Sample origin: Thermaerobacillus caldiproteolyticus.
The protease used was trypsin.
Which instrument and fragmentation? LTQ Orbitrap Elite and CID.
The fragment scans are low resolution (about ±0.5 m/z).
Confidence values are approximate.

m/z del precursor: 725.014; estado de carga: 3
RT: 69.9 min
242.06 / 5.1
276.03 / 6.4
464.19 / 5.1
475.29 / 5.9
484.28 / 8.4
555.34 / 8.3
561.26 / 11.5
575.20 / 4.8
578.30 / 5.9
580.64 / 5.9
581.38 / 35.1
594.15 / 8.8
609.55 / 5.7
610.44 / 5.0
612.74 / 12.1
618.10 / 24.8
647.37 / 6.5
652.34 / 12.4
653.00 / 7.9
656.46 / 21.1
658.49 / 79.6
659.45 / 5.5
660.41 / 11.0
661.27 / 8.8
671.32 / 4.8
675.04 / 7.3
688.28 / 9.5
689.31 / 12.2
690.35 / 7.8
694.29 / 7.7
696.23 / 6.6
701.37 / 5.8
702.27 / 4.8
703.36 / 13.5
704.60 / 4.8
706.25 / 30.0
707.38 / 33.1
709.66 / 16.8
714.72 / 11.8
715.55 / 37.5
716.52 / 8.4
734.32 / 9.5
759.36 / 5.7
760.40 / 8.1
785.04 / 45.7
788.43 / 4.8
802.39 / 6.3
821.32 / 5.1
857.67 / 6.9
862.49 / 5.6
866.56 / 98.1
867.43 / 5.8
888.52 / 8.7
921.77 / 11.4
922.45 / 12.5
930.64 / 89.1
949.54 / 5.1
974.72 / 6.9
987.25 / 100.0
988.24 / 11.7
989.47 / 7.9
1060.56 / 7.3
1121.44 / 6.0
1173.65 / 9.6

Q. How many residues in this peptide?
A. Its length is 19 residues.

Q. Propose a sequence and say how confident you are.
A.
1. SIIQYTGVSDC[Carbamidomethyl]KMEEGSLR (almost certain)

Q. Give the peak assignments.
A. 561.26 [y5]; 821.32 [y7]; 555.34 [y9²⁺]; 656.46 [y11²⁺]; 734.32 [y13²⁺]; 785.04 [y14²⁺]; 866.56 [y15²⁺]; 930.64 [y16²⁺]; 987.25 [y17²⁺]; 658.49 [y17³⁺]; 862.49 [b8]; 688.28 [b6-H2O]; 689.31 [b6-NH3]; 612.74 [y10²⁺ or b11²⁺]; 706.25 [b6 or y12²⁺]

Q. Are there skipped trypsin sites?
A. 1, namely after K12.

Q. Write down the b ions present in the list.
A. b8.

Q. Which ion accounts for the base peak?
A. What appears at m/z 987.25 is y17²⁺, namely the last 17 residues (IQYTGVSDCKMEEGSLR), charge 2+.

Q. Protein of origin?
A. Aspartyl/glutamyl-tRNA(Asn/Gln) amidotransferase subunit B (gatB, A0A7V9ZA53), residues 173 to 191.